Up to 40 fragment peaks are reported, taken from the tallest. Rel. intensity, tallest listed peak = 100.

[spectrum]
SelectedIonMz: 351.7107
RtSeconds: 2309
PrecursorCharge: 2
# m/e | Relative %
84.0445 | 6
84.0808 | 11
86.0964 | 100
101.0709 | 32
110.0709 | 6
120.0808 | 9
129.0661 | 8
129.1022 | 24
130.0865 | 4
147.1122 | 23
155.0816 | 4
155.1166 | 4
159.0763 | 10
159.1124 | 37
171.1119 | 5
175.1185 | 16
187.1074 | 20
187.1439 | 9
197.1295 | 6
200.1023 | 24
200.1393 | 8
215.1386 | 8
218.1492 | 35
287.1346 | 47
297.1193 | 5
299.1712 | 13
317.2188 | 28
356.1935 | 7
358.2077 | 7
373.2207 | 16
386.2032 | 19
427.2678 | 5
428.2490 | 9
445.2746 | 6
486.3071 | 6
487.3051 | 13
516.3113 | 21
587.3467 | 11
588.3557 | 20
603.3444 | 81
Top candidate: VSAQVAK (confidence 99%)
Elemental formula: C30H55N9O10 | Share of listed intensity explained: 60% | Cleavages seen: 6 of 6 | Precursor neutral mass: 701.407 Da | Peptide ends: one end was not made by the enzyme
Explained peaks: Imm-Q-NH3 at 84.0445 | Imm-K-NH3 at 84.0808 | Imm-Q at 101.0709 | y1-H2O at 129.1022 | y1-NH3 at 130.0865 | y1 at 147.1122 | a2 at 159.1124 | b2 at 187.1074 | y2-H2O at 200.1393 | y2 at 218.1492 | int(SAQ) at 287.1346 | int(AQV) at 299.1712 | y3 at 317.2188 | a4 at 358.2077 | b4 at 386.2032 | y4-H2O at 427.2678 | y4-NH3 at 428.2490 | y4 at 445.2746 | y5 at 516.3113 | y6 at 603.3444

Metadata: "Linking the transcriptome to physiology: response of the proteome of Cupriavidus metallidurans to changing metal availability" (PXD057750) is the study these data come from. Taxon: Cupriavidus metallidurans CH34. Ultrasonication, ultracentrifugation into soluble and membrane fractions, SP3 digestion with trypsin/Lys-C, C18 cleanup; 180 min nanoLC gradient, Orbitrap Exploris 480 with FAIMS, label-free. Proteins were proteolysed with trypsin. The peptide ions were fragmented by HCD; the mass spectrometer was Orbitrap Exploris 480.